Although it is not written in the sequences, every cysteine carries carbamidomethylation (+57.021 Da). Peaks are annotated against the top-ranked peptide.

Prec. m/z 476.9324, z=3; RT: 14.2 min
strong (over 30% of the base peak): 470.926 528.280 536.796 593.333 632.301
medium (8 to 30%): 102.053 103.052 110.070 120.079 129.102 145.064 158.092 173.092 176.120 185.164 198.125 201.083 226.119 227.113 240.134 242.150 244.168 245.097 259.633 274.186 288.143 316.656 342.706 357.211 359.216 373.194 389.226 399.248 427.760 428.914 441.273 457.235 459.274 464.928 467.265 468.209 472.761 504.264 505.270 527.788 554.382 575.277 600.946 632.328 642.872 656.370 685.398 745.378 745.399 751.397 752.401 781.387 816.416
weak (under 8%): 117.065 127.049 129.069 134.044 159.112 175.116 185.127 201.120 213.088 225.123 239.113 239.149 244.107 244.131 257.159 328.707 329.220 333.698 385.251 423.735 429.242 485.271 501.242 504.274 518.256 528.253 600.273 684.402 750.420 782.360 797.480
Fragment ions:
  102.053 Imm-E
  117.065 a2
  127.049 b2-H2O
  158.092 y1-NH3
  175.116 y1
  185.127 AL internal
  226.119 b3-H2O
  242.150 IQ internal
  244.131 b3
  257.159 y2-NH3
  259.633 y4++
  274.186 y2
  288.143 y5++
  316.656 y6++
  329.220 a4
  333.698 b7-H2O++
  342.706 b7++
  357.211 b4
  373.194 y7++
  399.248 b8++
  427.760 b9++
  428.914 y12+++
  467.265 b5-H2O
  470.926 precursor-H2O+++
  472.761 y9++
  485.271 b5
  518.256 y4
  527.788 y10-H2O++
  528.280 y10-NH3++
  536.796 y10++
  575.277 y5
  593.333 y11++
  632.301 y6
  642.872 y12++
  684.402 b7
  745.378 y7
  797.480 b8
  816.416 y8
Candidate: GSVIQKALGGEDVR
Probability: 99%
PTMs: none
Mass error: +1.5 ppm
Intensity explained: 55%
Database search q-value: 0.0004

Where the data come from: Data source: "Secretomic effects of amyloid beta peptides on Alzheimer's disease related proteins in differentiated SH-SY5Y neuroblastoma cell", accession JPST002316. The sample analysed here came from Homo sapiens. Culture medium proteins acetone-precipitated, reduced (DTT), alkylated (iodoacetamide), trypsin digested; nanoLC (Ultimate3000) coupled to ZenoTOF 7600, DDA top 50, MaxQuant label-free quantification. Sample conditions: strain: SH-SY5Y; material: culture medium (secretome); treatment: none; medium: DMEM with 10% FBS; method: nanoLC ZenoTOF 7600 DDA. Protease for the digest: trypsin.